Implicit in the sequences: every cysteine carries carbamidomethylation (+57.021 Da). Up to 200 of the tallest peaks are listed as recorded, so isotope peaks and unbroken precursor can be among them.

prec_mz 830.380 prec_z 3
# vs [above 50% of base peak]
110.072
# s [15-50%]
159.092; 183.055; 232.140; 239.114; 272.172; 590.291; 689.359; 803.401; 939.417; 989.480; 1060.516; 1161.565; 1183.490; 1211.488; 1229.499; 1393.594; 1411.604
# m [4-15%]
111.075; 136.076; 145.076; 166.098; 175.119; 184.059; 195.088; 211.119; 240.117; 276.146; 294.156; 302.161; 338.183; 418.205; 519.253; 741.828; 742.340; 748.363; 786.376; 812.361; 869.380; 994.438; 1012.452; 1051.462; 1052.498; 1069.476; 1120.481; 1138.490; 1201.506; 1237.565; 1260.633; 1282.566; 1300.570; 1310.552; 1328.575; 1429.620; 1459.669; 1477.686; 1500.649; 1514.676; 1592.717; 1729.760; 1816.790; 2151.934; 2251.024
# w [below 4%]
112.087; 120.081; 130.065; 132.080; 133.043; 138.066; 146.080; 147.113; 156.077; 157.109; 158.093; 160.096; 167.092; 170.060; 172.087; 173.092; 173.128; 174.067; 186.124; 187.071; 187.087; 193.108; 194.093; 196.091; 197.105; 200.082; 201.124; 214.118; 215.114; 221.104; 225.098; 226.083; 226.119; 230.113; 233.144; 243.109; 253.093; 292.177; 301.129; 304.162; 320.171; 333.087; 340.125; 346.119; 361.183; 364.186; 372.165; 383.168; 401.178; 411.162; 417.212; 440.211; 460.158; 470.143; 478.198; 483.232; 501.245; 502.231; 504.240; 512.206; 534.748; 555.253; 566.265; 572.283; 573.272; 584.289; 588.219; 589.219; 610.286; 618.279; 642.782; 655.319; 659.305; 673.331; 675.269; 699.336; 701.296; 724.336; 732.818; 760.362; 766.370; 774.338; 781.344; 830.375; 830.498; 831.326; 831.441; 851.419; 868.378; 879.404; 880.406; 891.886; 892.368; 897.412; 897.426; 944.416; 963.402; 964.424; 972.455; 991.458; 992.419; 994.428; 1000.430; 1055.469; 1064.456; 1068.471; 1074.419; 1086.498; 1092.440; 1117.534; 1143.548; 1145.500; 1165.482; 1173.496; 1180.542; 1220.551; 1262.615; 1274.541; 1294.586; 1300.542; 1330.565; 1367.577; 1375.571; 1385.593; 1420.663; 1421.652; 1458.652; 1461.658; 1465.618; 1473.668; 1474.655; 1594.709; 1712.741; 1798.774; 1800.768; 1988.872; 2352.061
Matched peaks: 110.072 -> imm. H, 239.114 -> b2, 1161.565 -> y11, 803.401 -> y8, 989.480 -> y9, 590.291 -> y6, 1060.516 -> y10, 1411.604 -> b13-H2O, 1229.499 -> b11, 1211.488 -> b11-H2O, 689.359 -> y7, 232.140 -> y2, 159.092 -> imm. W, 1477.686 -> y14, 1201.506 -> a11, 519.253 -> y5, 994.438 -> b9-H2O, 175.119 -> y1, 1260.633 -> y12, 1051.462 -> b10-H2O, 1592.717 -> y15, 1012.452 -> b9, 418.205 -> y4, 741.828 -> b14-H2O 2+, 1069.476 -> b10, 1459.669 -> y14-H2O, 211.119 -> a2, 1328.575 -> b12, 2251.024 -> y21, 1729.760 -> y16, 1429.620 -> b13, 1300.570 -> a12, 240.117 -> b2 isotope, 1310.552 -> b12-H2O, 136.076 -> imm. Y, 1500.649 -> b14, 111.075 -> imm. H isotope, 338.183 -> b3, 1816.790 -> y17, 786.376 -> y8-NH3, 2151.934 -> y20, 1800.768 -> b16, 760.362 -> b7, 253.093 -> int(HD), 172.087 -> y3-H2O 2+, 301.129 -> int(WN), 173.128 -> int(TV-CO), 221.104 -> b2-H2O, 320.171 -> b3-H2O, 1143.548 -> y11-H2O, 1988.872 -> y19, 158.093 -> y1-NH3, 501.245 -> b4, 655.319 -> b6-H2O, 201.124 -> int(TV), 173.092 -> int(TA), 2352.061 -> y22, 1798.774 -> y17-H2O, 440.211 -> b8-H2O 2+, 225.098 -> int(SH), 230.113 -> int(ATG), 673.331 -> b6, 1420.663 -> y13, 830.375 -> precursor 3+, 879.404 -> b8-H2O, 891.886 -> b16-H2O 2+, 186.124 -> int(NV-CO), 340.125 -> int(SHD), 333.087 -> int(DGC), 972.455 -> y9-NH3, 897.426 -> b8, 215.114 -> y2-NH3, 880.406 -> b8-H2O isotope, 133.043 -> imm. C(cam), 502.231 -> y5-NH3, 572.283 -> y6-H2O, 1712.741 -> y16-NH3, 214.118 -> int(NV), 372.165 -> int(AWN), 892.368 -> b16-NH3 2+, 584.289 -> b5-H2O, 364.186 -> int(TVY), 112.087 -> imm. R-NH3, 483.232 -> b4-H2O, 197.105 -> int(SH-CO), 233.144 -> y2 isotope, 411.162 -> int(ASHD), 944.416 -> y18 2+, 401.178 -> y4-NH3, 160.096 -> imm. W isotope, 361.183 -> y3, 157.109 -> y1-H2O, 187.071 -> int(GE), 470.143 -> int(HDGC)
Plausible peptides:
1. HTVYTASHDGCVTAWNVATGEGR, probability 99%
PTMs: only the fixed ones | Formula: C105H157N33O36S | Calculated mass: 2488.1190 Da | Explained intensity: 64% | Bond coverage: 22 of 22 | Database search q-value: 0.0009 | Stretches of unproven order: none

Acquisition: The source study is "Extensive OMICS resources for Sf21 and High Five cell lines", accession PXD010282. Species in the dataset: Spodoptera frugiperda and Trichoplusia ni. Conditions of this sample: strain: Sf21; material: cells; extract: tryptic peptides, high pH reversed-phase prefractionated; method: MaxQuant Andromeda peak list, HCD FTMS. Digestion protease: trypsin. Fragments with a clear isotope pattern were recalculated as singly charged ions.